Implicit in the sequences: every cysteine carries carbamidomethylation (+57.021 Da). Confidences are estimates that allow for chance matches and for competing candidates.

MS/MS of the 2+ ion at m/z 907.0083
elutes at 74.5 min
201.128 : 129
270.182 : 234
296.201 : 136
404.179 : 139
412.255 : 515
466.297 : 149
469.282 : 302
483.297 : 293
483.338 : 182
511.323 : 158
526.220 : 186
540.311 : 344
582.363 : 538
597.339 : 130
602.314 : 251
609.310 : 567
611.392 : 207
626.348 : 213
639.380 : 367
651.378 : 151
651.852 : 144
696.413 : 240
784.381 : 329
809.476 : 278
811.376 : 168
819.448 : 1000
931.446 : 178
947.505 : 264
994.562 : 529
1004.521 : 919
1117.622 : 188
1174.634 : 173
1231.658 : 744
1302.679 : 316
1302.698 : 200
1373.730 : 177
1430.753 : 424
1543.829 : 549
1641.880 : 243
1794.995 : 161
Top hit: VAVLGAAGGIGQPLSMLMK - 0.99
Modified residues: none; Precursor error: +1.0 ppm; Bonds covered: 11 of 18; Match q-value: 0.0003; Order not fixed by the main ion series: V1-V3, P13-L14, S15-K19
Labelled peaks: b3 (270.182) | b6 (511.323) | b7 (582.363) | y5 (609.310) | a8 (611.392) | b8 (639.380) | y13^2 (651.852) | b9 (696.413) | b10 (809.476) | y7 (819.448) | y8 (947.505) | b12 (994.562) | y9 (1004.521) | y10 (1117.622) | y11 (1174.634) | y12 (1231.658) | y13 (1302.698) | y14 (1373.730) | y15 (1430.753) | y16 (1543.829)

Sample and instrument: For digestion, trypsin was used. Instrument of acquisition: Q Exactive.